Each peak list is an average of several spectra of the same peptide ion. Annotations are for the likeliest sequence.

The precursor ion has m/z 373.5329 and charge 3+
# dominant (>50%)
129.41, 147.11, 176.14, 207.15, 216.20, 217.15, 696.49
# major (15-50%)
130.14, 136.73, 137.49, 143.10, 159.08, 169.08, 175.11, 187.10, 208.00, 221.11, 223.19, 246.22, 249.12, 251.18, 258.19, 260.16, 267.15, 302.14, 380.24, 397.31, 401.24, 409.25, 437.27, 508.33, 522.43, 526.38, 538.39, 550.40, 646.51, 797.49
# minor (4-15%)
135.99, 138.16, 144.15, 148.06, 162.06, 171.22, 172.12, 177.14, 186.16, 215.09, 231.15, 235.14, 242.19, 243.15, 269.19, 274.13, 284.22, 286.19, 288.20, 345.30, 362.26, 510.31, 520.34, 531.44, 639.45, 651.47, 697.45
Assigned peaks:
147.11  y1
260.16  y2
397.31  y3
526.38  y4
639.45  y5
696.49  y6
797.49  y7
175.11  b2
130.14  y1-17
242.19  y2-18
508.33  y4-18
697.45  y6 M+1
Plausible peptides: {"SSFTGLEHLK": 0.99}
Modifications: none
Chemical formula: C50H79N13O16
Monoisotopic mass: 1117.5768 Da
Bonds covered: 8 of 9
Stretches of unproven order: none

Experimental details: The sample was taken from Zea mays. Fragmentation was carried out by HCD. Low-resolution MS/MS; allow 0.5 m/z on fragment masses.